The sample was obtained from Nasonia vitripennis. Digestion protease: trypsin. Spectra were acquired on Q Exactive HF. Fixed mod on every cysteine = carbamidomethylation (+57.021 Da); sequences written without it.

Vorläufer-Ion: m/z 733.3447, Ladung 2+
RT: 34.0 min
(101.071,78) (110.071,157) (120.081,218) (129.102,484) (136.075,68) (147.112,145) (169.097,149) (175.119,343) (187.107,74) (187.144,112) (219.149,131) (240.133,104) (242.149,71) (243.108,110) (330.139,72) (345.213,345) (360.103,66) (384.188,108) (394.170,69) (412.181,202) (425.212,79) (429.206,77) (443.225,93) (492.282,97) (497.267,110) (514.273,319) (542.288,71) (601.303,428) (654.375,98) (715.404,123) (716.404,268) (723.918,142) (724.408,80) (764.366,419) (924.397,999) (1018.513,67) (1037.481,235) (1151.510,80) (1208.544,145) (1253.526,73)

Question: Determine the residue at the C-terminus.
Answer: Arginine, written R.

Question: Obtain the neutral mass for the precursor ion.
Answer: Subtract 1.00728 from the m/z and multiply the result by 2: 1464.675 Da.

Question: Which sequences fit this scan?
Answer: VSAGNICYSPNQR
Confidence in the match: almost certain, 99%

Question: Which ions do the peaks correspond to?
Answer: 101.07 [imm(Q)], 136.08 [imm(Y)], 169.10 [b2-H2O], 175.12 [y1], 187.11 [b2], 240.13 [b3-H2O], 243.11 [internal-NQ], 330.14 [internal-SAGN], 412.18 [b5-NH3], 429.21 [b5], 514.27 [y4], 542.29 [b6], 601.30 [y5], 764.37 [y6], 924.40 [y7], 1037.48 [y8], 1208.54 [y10]

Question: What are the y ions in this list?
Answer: y1, y4, y5, y6, y7, y8 and y10.

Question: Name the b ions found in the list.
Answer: b2, b5 and b6.

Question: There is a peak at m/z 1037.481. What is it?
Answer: Ion y8 is the peak at m/z 1037.481: the last 8 residues (ICYSPNQR), charge 1+.

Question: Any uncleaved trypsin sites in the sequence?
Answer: Zero.